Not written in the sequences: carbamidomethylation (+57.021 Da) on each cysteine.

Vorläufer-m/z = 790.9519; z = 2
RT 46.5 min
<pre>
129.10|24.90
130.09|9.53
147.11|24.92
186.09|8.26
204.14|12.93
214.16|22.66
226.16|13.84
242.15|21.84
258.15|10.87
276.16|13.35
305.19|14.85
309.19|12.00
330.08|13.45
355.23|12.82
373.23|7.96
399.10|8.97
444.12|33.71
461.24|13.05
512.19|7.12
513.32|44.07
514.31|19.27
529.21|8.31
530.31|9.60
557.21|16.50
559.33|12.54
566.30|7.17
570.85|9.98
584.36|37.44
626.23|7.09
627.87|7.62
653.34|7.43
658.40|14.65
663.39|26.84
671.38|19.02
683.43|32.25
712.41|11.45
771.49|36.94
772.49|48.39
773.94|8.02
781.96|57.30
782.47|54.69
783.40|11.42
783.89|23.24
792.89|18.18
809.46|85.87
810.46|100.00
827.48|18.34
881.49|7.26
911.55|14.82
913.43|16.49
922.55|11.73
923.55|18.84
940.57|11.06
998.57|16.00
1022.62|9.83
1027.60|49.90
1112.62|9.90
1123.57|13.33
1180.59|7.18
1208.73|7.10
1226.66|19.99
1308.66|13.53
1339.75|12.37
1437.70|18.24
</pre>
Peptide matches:
1. QLLNNSEVVAPQIR: 99%
Modified residues: none | Elemental formula: C68H117N21O22 | Mass error: +13.3 ppm | Share of listed intensity explained: 20% | Residues whose order the peaks leave open: Q1-L2, E7-V8, P11-R14
Fragment annotation: 513.32 = y4, 584.36 = y5 +A, 683.43 = y6 +V, 911.55 = y8 +EV, 998.57 = y9 +S, 1112.62 = y10 +N, 1226.66 = y11 +N, 1339.75 = y12 +L, 242.15 = b2 +QL, 355.23 = b3 +L, 566.30 = b5-NH3, 653.34 = b6-NH3, 214.16 = a2
Apparently also in the isolation window: KPFSVVIPPPNVTGK/2 at m/z 790.47, with 147.11 = y1, 204.14 = y2, 226.16 = b2, 305.19 = y3, 373.23 = b3, 559.33 = b5, 658.40 = b6, 712.41 = y7, 771.49 = b7, 809.46 = y8, 922.55 = y9

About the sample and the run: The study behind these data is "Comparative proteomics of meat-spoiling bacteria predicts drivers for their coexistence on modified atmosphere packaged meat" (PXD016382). Experimental condition: material: bacterial cells; medium: meat simulation medium; time: exponential growth phase. Digested with trypsin. Instrument: Q Exactive HF-X (fragmentation by HCD).